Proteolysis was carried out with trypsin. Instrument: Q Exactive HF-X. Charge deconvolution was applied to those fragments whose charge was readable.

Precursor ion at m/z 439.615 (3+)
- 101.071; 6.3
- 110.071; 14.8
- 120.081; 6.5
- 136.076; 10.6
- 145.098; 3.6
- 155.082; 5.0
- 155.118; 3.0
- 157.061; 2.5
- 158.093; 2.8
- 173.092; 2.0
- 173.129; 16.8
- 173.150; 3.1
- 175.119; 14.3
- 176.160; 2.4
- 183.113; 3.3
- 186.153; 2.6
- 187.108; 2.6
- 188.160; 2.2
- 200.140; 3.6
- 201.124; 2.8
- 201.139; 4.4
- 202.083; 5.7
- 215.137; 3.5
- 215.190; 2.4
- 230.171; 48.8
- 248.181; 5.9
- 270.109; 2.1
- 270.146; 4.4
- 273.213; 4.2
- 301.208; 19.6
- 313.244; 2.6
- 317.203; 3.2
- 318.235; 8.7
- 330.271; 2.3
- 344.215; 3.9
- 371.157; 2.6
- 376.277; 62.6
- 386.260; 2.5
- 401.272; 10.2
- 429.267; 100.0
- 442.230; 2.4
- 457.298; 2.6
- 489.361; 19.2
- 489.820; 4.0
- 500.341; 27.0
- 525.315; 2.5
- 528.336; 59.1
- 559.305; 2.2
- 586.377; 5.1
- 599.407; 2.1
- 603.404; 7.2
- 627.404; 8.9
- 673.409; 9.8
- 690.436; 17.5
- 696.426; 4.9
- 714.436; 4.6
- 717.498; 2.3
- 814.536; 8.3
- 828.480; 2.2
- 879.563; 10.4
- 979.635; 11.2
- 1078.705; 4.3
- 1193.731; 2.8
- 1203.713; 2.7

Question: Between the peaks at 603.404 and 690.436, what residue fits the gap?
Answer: The spacing comes out at 87.032. That corresponds to serine (S), residue mass 87.032.

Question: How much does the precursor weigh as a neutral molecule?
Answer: 1315.823 Da, from (m/z − 1.00728) × 3.

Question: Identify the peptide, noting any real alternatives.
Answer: [+229.1629]-AQVVSNLK[+229.1629] (prob. 99%)

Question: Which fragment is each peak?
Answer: 376.277 y1, 489.361 y2, 603.404 y3, 690.436 y4, 301.208 b1, 429.267 b2, 528.336 b3, 627.404 b4, 714.436 b5, 828.480 b6, 586.377 y3-NH3, 673.409 y4-NH3, 696.426 b5-H2O, 273.213 a1, 401.272 a2, 500.341 a3, 599.407 a4, 187.108 int VS, 202.083 int SN, 101.071 Q immonium, 230.171 cleaved tag

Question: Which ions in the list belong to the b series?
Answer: b1, b2, b3, b4, b5 and b6.

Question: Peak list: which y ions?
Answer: y1, y2, y3 and y4.

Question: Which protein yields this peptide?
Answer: Talin-1 (TLN1, Q9Y490), residues 1299 to 1306.

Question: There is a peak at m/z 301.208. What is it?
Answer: The m/z 301.208 peak is b1, meaning the first residue (A), charge 1+.